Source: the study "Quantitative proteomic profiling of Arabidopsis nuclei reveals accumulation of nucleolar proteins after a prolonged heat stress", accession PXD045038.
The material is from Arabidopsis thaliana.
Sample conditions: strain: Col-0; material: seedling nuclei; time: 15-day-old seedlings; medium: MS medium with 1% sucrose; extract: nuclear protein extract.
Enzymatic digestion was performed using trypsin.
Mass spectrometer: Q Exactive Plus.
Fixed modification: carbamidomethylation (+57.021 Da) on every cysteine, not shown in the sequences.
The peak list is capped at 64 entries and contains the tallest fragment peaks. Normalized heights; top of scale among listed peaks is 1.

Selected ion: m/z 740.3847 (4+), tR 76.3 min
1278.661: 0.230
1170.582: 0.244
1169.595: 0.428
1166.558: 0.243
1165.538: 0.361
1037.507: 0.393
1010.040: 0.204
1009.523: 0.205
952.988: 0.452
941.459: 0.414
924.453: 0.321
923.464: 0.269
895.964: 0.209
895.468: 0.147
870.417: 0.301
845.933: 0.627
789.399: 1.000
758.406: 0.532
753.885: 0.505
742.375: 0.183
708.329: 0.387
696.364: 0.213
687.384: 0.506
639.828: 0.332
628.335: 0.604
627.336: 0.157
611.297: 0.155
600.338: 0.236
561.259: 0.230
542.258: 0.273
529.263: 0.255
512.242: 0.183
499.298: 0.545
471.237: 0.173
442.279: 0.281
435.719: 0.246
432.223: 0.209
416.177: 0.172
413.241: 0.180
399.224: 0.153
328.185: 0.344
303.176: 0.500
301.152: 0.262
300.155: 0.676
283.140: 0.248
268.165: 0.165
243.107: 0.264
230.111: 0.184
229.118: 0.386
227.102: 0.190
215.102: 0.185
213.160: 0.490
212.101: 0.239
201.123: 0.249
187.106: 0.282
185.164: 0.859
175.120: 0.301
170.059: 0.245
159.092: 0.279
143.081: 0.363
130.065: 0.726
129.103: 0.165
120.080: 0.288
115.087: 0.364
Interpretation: VLDSNVNQALDVLADILQNSKFEEQR (prob. 0.99)
Molecular formula: C127H208N36O45 | Precursor error: +0.1 ppm | Cleavages seen: 22 of 25 | Order taken from the database: V1-L2, S4-N5, S20-K21
Annotation: 175.120 [y1]; 303.176 [y2]; 432.223 [y3]; 561.259 [y4]; 708.329 [y5]; 923.464 [y7]; 1037.507 [y8]; 1165.538 [y9]; 1278.661 [y10]; 639.828 [y10(2+)]; 696.364 [y11(2+)]; 753.885 [y12(2+)]; 789.399 [y13(2+)]; 845.933 [y14(2+)]; 895.468 [y15(2+)]; 952.988 [y16(2+)]; 1009.523 [y17(2+)]; 213.160 [b2]; 328.185 [b3]; 529.263 [b5]; 628.335 [b6]; 742.375 [b7]; 870.417 [b8]; 941.459 [b9]; 1169.595 [b11]; 512.242 [b5-17]; 611.297 [b6-17]; 924.453 [b9-17]; 185.164 [a2]; 600.338 [a6]; 187.106 [internal DV-28]; 201.123 [internal LD-28]; 215.102 [internal DV]; 229.118 [internal LD]; 243.107 [internal NQ]; 283.140 [internal SNV-18]; 300.155 [internal ALD]; 301.152 [internal SNV]; 399.224 [internal ALDV]; 413.241 [internal LADI]; 416.177 [internal DSNV]; 120.080 [imm(F)]; 895.964 [y15(2+) iso1]